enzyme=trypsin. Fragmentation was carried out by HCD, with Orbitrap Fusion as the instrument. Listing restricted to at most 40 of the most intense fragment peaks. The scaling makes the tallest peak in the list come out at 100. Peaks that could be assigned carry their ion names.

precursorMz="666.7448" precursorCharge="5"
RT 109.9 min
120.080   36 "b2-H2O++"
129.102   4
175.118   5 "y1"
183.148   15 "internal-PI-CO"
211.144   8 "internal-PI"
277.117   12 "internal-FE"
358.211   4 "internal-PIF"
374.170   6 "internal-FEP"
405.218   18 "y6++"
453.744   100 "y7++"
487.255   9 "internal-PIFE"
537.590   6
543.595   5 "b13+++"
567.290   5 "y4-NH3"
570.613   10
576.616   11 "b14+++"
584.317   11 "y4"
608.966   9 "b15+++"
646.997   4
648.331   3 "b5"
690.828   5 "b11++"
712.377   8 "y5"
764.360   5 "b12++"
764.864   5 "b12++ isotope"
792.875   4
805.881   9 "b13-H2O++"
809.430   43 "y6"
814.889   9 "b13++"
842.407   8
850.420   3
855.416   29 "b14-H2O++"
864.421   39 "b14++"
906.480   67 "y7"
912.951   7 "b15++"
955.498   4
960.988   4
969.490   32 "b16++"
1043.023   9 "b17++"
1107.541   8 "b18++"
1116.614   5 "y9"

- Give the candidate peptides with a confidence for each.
  KQYIDEDHTLHFTVPIFEPLPPQYFVR [0.99]